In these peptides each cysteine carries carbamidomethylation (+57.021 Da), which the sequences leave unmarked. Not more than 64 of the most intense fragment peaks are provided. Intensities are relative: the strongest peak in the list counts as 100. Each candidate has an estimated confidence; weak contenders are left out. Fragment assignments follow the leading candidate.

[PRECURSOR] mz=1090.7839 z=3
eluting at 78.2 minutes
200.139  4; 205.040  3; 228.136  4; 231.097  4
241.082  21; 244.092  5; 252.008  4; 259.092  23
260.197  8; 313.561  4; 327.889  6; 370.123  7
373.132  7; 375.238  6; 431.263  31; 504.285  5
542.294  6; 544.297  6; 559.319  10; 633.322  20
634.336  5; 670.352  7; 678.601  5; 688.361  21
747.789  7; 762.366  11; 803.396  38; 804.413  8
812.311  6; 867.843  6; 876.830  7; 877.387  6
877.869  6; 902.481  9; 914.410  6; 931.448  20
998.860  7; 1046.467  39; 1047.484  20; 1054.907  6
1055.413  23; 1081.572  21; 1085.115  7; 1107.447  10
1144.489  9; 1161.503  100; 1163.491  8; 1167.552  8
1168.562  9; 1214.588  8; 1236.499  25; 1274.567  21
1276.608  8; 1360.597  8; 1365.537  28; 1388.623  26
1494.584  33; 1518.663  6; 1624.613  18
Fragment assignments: 200.139 NL-CO internal | 228.136 NL internal | 231.097 EE-CO internal | 241.082 EE-H2O internal | 244.092 EN internal | 259.092 EE internal | 260.197 y2 | 373.132 EEN internal | 375.238 b3 | 431.263 y4 | 504.285 b4 | 542.294 y5-NH3 | 559.319 y5 | 633.322 b5 | 670.352 y6-H2O | 688.361 y6 | 747.789 b12(2+) | 762.366 b6 | 803.396 y7 | 812.311 b13(2+) | 867.843 b14-H2O(2+) | 876.830 b14(2+) | 877.387 b7 | 914.410 y8-NH3 | 931.448 y8 | 1046.467 y9 | 1054.907 b17(2+) | 1055.413 b17(2+)+i | 1107.447 b9 | 1144.489 y10-NH3 | 1161.503 y10 | 1236.499 b10 | 1274.567 y11 | 1365.537 b11 | 1388.623 y12 | 1494.584 b12
Match: KFVEEEDDDEEEEEENLDDQDEQGNLK isolated at M+1
Confidence: 80%
Other candidates: KFVEEEDDDEEEEEEN(+0.98)LDDQDEQGNLK, 10%
Deamidation and a 13C precursor both add about 1 Da.
Protein: Transcription elongation factor SPT6 (SUPT6H, Q7KZ85)
Neutral mass: 3269.330 Da (M+1 peak)

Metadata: Source species: Homo sapiens. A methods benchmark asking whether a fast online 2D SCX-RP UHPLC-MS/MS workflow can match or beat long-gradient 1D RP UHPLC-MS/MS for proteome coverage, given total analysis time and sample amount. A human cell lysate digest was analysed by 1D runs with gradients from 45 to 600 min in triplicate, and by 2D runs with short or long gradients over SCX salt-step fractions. Recorded for this sample: material: cell lysate tryptic digest; method: 1D RP UHPLC-MS/MS, 240 min gradient. Digested with trypsin. Fragmented using HCD.